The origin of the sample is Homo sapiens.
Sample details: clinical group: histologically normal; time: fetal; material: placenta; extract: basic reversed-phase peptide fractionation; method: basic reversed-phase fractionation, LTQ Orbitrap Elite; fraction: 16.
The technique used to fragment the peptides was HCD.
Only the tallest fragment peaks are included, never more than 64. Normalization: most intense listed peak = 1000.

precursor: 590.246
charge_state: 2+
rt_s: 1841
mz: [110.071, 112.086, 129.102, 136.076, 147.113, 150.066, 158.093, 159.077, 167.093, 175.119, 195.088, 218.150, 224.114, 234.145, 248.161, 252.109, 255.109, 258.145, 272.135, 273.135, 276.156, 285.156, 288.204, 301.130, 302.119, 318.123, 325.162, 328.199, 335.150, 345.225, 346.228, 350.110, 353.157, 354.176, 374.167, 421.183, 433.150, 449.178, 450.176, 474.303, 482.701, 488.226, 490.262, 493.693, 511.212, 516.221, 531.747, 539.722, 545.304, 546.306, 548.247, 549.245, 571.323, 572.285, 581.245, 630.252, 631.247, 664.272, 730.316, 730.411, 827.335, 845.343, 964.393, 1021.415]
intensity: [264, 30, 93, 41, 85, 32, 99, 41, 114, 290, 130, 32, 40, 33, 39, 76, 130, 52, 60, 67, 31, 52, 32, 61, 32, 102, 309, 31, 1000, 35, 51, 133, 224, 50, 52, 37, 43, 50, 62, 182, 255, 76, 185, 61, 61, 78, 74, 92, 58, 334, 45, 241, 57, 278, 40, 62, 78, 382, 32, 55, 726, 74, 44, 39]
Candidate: TGGHYDVDC[Carbamidomethyl]R
Confidence: 0.99
Other contenders: none
Modifications: carbamidomethylation on C9; Monoisotopic mass: 1178.4775 Da; Bond coverage: 9 of 9; From protein: Transmembrane emp24 domain-containing protein 7 (TMED7, Q9Y3B3); Protein's organism: Homo sapiens; Neutral mass: 1178.477 Da
Assignments: {"175.12": "y1", "335.15": "y2", "450.18": "y3", "549.25": "y4", "664.27": "y5", "827.34": "y6", "964.39": "y7", "482.70": "y7(2+)", "1021.42": "y8", "511.21": "y8(2+)", "539.72": "y9(2+)", "159.08": "b2", "353.16": "b4", "516.22": "b5", "631.25": "b6", "730.32": "b7", "845.34": "b8", "158.09": "y1-17", "318.12": "y2-17", "433.15": "y3-17", "325.16": "a4", "488.23": "a5", "581.25": "p-18(2+)", "167.09": "internal GH-28", "195.09": "internal GH", "252.11": "internal GGH", "273.14": "internal HY-28", "301.13": "internal HY", "110.07": "H immonium", "112.09": "R-17 immonium", "136.08": "Y immonium"}